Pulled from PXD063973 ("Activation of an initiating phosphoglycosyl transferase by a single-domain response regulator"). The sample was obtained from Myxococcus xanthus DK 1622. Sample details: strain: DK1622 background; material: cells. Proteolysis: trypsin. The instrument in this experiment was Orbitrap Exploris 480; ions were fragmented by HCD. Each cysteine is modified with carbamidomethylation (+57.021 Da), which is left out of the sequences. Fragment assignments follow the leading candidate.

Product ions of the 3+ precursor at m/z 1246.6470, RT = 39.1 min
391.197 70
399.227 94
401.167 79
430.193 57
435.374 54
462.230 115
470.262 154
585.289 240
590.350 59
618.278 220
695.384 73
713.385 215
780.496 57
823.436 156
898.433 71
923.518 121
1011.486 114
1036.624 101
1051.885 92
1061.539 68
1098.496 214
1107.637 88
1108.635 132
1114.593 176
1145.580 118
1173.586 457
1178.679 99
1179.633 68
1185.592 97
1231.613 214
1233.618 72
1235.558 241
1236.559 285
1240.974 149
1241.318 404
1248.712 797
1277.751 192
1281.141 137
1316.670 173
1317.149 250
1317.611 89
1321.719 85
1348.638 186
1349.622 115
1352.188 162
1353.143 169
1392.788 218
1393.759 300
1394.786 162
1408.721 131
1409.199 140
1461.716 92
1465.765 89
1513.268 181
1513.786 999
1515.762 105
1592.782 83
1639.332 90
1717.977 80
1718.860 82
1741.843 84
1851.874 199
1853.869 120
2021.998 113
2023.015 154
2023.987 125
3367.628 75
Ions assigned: y3 +SER (391.197); y4 +A (462.230); y7 +YVV (823.436); y9 +CD (1098.496); y10 +H (1235.558); y10 2+ (618.278); y11 +L (1348.638); y12 +L (1461.716); y13 +M (1592.782); y16 +GTT (1851.874); y18 +GI (2021.998); y18 2+ (1011.486); y22 2+ (1173.586); y29 2+ (1513.268); b4 (399.227); b5 +A (470.262); b6 +D (585.289); b7 +K (713.385); b9 +PI (923.518); b10 +L (1036.624); b11 +A (1107.637); b12 +A (1178.679); b13 +V (1277.751); b14 +D (1392.788); y33-H2O 2+ (1718.860); b7-H2O (695.384); parent-NH3 3+ (1240.974); internal VDAD (401.167); internal DADK (430.193); y10 isotope (1236.559); parent-NH3 3+ isotope (1241.318); y18 isotope (2023.015)
Matches:
1. ALVDADKPILAAVDGPAVGIGTTMLLHCDYVVASER - 99%
Formula: C164H269N43O52S2 | Precursor error: +0.6 ppm | Intensity explained: 48% | Bonds covered: 20 of 35 | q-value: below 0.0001 | From protein: Enoyl-CoA hydratase/isomerase family protein (MXAN_7157, Q1CWF3) | Taxon: Myxococcus xanthus | Measured neutral mass: 3736.919 Da | Stretches of unproven order: A1-D4, P8-I9, G15-V18, G19-I20, G21-T23, C28-D29, Y30-V32, S34-R36